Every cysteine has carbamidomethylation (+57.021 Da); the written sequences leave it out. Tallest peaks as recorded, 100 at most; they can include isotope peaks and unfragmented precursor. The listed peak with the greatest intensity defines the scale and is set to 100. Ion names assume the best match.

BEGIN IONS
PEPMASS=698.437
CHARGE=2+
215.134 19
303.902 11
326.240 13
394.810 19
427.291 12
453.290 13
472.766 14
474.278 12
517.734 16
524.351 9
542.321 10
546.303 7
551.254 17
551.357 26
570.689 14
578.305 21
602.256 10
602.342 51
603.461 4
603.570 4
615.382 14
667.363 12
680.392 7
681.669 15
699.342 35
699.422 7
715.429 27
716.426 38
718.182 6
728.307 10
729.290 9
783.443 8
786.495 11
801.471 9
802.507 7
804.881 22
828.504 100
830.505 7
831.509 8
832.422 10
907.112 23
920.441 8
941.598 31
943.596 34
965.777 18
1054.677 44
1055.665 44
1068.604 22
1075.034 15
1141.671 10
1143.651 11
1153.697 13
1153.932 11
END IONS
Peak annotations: y3 +WIR at 474.278 | y4 +Q at 602.342 | y5 +L at 715.429 | y6 +L at 828.504 | y7 +L at 941.598 | y8 +L at 1054.677
Interpretation: ELVLLLLQWIR [secure, 99%]
PTMs: none; Monoisotopic mass: 1394.8650 Da; Bond coverage: 6 of 10; Protein: Plectin (Plec, Q9QXS1); Residues: 434-444; Neutral mass: 1394.859 Da

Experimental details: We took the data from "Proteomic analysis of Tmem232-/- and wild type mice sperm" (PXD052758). Sample origin: Mus musculus. Sample conditions: material: sperm from caudal epididymis; time: 8 weeks old; multiplexed genotypes: Tmem232 knockout and wild type. The digesting enzyme was trypsin. Measured on timsTOF Pro. Processing: isotope clusters collapsed and converted to charge 1; other peaks left as measured.